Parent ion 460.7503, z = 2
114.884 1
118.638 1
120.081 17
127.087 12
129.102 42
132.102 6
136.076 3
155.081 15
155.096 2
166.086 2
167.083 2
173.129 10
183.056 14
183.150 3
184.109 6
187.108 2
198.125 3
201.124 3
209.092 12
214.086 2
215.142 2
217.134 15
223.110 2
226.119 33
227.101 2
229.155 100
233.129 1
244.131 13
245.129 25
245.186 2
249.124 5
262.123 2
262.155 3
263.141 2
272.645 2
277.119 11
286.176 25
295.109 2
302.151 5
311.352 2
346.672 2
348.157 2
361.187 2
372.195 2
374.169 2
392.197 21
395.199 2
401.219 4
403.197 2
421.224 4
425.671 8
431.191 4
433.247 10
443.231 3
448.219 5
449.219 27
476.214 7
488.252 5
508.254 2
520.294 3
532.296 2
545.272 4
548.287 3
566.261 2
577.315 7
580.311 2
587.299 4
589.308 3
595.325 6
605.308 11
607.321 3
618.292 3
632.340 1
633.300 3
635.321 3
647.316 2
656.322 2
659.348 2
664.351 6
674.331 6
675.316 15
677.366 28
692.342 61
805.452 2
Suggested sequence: DKPFFGPL
Conf.: very strong
Competing matches: none
Elemental formula: C46H65N9O11
Matched intensity: 66%
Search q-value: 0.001
Termini: one end was not made by the enzyme
Order not shown by the fragments: none
Ions assigned:
* 120.081 = imm F
* 127.087 = int. GP-CO
* 132.102 = y1
* 155.081 = int. GP
* 217.134 = int. PF-CO
* 226.119 = b2-H2O
* 227.101 = b2-NH3
* 229.155 = y2
* 244.131 = b2
* 245.129 = int. PF
* 286.176 = y3
* 302.151 = int. FGP
* 346.672 = b6(2+)
* 392.197 = int. PFF
* 395.199 = b7(2+)
* 433.247 = y4
* 449.219 = int. PFFG
* 488.252 = b4
* 520.294 = int. KPFF
* 580.311 = y5
* 607.321 = a5
* 618.292 = b5-NH3
* 635.321 = b5
* 664.351 = a6
* 674.331 = b6-H2O
* 675.316 = b6-NH3
* 677.366 = y6
* 692.342 = b6
* 805.452 = y7

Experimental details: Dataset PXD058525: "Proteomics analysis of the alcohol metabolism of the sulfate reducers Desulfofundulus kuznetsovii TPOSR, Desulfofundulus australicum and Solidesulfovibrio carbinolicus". Sample details: organism: Desulfofundulus kuznetsovii; strain: TPOSR; material: cells; genotype: wild type; treatment: electron donor: lactate (control); dose: 20 mM; time: mid-exponential phase; setting: 55 °C. The peptides result from digestion with trypsin. Run on Orbitrap Exploris 480, fragmented with HCD.